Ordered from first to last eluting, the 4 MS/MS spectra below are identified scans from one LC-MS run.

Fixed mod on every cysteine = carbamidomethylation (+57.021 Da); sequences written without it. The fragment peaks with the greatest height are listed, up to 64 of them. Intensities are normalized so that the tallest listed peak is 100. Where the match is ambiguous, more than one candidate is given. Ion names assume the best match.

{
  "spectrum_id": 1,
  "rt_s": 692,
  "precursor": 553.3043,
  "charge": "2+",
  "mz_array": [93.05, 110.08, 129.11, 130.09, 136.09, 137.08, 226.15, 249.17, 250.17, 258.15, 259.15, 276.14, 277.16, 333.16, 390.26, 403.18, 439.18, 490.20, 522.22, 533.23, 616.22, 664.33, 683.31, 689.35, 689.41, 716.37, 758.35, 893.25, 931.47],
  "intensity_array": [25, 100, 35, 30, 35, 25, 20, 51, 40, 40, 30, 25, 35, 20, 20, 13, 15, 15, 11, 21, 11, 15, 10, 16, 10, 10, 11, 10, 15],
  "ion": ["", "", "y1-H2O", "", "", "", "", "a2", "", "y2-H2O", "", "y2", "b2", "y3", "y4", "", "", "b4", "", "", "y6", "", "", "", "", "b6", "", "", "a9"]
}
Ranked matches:
1. EFVNLLGGEK	0.99
Modifications: none; Theoretical neutral mass: 1104.5815 Da; Precursor error: +11.3 ppm; Bond coverage: 5 of 9

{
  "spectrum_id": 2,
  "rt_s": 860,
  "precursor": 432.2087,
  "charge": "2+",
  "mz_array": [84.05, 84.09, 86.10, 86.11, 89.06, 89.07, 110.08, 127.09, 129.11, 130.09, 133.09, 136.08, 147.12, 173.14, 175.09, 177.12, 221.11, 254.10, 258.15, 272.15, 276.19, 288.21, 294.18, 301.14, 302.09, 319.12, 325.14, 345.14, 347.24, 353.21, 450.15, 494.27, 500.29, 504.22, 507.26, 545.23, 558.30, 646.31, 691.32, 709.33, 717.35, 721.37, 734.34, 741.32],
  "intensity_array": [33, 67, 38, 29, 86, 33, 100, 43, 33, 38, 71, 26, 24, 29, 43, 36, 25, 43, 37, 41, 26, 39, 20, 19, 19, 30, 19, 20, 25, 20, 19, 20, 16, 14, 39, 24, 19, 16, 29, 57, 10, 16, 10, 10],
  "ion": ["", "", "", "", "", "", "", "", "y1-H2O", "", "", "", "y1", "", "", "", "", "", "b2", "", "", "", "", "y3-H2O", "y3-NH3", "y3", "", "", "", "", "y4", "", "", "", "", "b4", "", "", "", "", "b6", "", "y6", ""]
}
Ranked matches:
1. EQRMDGK	0.90
Modifications: none; Theoretical neutral mass: 862.3967 Da; Precursor error: +7.1 ppm; Bond coverage: 5 of 6

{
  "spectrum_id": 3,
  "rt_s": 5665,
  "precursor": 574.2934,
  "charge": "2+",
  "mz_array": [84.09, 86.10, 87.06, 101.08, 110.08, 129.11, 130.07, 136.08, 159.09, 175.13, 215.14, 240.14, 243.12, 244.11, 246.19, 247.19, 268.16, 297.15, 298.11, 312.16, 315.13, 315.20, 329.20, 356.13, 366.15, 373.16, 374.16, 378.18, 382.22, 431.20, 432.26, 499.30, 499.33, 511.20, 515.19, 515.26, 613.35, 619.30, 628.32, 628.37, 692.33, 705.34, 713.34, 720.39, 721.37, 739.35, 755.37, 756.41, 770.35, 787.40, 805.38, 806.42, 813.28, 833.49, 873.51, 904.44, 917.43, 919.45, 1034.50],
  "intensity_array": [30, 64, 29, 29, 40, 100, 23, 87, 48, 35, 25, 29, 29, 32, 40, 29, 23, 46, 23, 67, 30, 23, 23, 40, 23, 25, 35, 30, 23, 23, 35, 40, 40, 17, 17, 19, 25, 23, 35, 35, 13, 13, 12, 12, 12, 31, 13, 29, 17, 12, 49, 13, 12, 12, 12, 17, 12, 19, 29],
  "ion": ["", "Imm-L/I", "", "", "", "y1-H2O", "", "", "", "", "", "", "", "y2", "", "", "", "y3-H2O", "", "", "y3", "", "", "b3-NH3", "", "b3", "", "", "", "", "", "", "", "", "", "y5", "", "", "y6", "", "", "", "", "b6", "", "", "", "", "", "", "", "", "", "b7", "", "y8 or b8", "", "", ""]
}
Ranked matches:
1. ENEFLSIAPK	0.90
Modifications: none; Theoretical neutral mass: 1146.5921 Da; Precursor error: -17.3 ppm; Bond coverage: 6 of 9

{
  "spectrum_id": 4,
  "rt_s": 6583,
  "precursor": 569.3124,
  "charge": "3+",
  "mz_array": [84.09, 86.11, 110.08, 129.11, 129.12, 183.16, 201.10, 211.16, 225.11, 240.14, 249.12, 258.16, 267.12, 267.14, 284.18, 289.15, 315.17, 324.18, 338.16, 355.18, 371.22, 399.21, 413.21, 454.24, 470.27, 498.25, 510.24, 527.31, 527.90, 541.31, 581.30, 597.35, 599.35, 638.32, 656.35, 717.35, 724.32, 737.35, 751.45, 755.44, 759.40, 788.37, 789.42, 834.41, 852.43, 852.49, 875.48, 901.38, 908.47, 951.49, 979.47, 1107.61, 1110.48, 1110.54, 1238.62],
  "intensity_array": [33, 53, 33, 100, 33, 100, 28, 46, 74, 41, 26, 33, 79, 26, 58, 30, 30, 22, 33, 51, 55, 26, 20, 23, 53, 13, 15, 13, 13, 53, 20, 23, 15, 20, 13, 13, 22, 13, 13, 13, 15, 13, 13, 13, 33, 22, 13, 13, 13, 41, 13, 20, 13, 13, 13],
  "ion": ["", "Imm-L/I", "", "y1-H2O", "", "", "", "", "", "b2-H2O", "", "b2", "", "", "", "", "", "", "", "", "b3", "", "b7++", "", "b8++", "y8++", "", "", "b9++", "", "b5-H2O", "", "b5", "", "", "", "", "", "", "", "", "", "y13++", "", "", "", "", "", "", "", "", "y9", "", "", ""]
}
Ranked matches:
1. QEILDLINDETKFK	0.90
Modifications: none; Theoretical neutral mass: 1704.8934 Da; Precursor error: +12.9 ppm; Bond coverage: 8 of 13

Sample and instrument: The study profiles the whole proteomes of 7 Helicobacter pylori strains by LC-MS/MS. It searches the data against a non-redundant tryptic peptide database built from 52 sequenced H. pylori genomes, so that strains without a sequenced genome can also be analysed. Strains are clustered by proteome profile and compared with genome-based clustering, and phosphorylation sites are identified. The sample: organism: Helicobacter pylori. Protease for the digest: trypsin. The fragment scans are low resolution (about ±0.5 m/z).